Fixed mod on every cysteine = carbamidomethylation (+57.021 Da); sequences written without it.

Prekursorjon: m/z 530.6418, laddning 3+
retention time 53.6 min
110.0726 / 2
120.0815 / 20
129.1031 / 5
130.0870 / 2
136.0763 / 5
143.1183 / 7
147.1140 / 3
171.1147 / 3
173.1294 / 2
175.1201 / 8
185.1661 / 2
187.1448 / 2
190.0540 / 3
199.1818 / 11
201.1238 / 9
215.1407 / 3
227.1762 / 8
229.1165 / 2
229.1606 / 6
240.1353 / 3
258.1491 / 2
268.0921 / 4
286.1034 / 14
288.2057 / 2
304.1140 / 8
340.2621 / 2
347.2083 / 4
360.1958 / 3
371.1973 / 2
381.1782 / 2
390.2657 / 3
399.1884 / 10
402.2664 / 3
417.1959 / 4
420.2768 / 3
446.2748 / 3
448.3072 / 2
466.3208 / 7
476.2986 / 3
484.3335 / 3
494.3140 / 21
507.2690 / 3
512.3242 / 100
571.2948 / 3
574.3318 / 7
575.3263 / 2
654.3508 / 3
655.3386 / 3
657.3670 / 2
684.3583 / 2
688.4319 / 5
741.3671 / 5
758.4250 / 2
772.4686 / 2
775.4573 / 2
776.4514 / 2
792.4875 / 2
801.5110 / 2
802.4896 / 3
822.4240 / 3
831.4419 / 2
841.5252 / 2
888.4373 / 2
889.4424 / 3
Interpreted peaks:
mz,ion
175.1201,y1
347.2083,y3
446.2748,y4
574.3318,y5
822.4240,y7
227.1762,b2
340.2621,b3
758.4250,y7-CH4SO
199.1818,a2
Peptide matches:
1. LLLLDTVTM[Oxidation]QVTAR | 90%
Mods: oxidation on M9; Formula: C69H124N18O22S; Calculated monoisotopic mass: 1588.8858 Da; Bonds covered: 7 of 13; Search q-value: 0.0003; Protein: Coatomer subunit gamma-1 (COPG1, Q9Y678); Observed mass: 1588.904 Da

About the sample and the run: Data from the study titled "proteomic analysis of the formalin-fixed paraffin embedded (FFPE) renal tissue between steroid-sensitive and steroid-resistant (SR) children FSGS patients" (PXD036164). Sampled organism(s): Homo sapiens. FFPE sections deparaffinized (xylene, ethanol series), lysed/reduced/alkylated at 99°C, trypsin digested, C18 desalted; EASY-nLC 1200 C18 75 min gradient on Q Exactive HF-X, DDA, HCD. Experimental condition: material: kidney biopsy, formalin-fixed paraffin-embedded; clinical group: focal segmental glomerulosclerosis (children). The enzyme used for digestion was trypsin. For these spectra the fragmentation method was HCD.